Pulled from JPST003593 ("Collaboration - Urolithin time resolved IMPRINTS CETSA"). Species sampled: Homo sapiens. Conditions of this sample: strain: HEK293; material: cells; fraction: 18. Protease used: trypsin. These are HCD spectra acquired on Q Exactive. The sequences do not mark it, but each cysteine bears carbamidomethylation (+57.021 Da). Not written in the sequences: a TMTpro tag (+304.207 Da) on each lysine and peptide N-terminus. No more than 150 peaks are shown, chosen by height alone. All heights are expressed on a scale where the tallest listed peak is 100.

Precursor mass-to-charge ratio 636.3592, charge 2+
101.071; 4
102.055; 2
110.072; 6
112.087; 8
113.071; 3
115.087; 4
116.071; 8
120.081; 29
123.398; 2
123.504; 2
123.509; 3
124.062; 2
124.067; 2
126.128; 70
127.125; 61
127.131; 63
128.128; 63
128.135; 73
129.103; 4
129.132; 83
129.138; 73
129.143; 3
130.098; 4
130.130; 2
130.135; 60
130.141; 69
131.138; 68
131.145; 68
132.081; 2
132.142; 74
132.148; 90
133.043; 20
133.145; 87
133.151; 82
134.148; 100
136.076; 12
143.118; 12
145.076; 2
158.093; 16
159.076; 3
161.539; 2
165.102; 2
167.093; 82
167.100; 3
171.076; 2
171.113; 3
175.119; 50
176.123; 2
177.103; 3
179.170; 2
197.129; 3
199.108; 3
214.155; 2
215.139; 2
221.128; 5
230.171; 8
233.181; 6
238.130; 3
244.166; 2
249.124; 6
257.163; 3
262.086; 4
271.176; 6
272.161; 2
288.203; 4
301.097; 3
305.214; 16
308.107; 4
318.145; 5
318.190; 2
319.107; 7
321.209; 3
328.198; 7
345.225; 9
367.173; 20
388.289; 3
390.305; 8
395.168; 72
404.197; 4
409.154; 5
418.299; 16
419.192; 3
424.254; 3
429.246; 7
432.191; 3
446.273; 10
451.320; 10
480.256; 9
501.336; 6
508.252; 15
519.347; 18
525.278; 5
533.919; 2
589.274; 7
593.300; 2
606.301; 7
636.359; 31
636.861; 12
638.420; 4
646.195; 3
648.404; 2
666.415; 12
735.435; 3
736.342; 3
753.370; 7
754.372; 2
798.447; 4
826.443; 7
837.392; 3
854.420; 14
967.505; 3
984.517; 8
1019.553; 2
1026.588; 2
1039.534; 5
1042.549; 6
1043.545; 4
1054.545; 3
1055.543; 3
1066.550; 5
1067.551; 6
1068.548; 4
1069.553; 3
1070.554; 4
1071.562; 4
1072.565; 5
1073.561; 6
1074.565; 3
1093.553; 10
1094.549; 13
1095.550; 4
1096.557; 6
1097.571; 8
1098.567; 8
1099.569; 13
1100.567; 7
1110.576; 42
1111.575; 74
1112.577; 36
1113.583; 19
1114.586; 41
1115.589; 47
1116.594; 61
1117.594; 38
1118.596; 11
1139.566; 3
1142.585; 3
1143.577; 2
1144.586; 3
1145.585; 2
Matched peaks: [(175.12, "y1+ +R"), (288.20, "y2+ +I"), (345.23, "y3+ +G"), (446.27, "y4+ +T"), (606.30, "y5+ +C"), (753.37, "y6+ +F"), (854.42, "y7+ +T"), (418.30, "b1+ +I"), (519.35, "b2+ +T"), (666.42, "b3+ +F"), (826.44, "b4+ +C"), (984.52, "b6+ +TG"), (158.09, "y1-NH3+"), (271.18, "y2-NH3+"), (328.20, "y3-NH3+"), (429.25, "y4-NH3+"), (589.27, "y5-NH3+"), (736.34, "y6-NH3+"), (837.39, "y7-NH3+"), (501.34, "b2-H2O+"), (648.40, "b3-H2O+"), (390.31, "a1+"), (638.42, "a3+"), (798.45, "a4+"), (636.36, "parent++"), (272.16, "int TGI"), (301.10, "int CTG-H2O"), (319.11, "int CTG"), (409.15, "int TFC"), (432.19, "int CTGI"), (112.09, "immonium R-NH3"), (120.08, "immonium F"), (133.04, "immonium C(cam)"), (305.21, "intact tag"), (126.13, "reporter ion"), (127.13, "reporter ion"), (127.13, "reporter ion"), (128.13, "reporter ion"), (128.14, "reporter ion"), (129.13, "reporter ion"), (129.14, "reporter ion"), (129.14, "reporter ion"), (130.13, "reporter ion"), (130.14, "reporter ion"), (130.14, "reporter ion"), (131.14, "reporter ion"), (131.15, "reporter ion"), (132.14, "reporter ion"), (132.15, "reporter ion"), (133.15, "reporter ion"), (133.15, "reporter ion"), (134.15, "reporter ion"), (176.12, "y1+ 13C"), (636.86, "parent++ 13C"), (754.37, "y6+ 13C")]
Putative IDs:
1. ITFCTGIR: 99%
PTMs: only the fixed ones | Formula: C50[13C]7H95N13[15N]2O15S | Share of listed intensity explained: 63% | Bonds covered: 7 of 7 | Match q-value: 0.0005 | Source protein: 26S proteasome non-ATPase regulatory subunit 4 (PSMD4, P55036) | Organism: Homo sapiens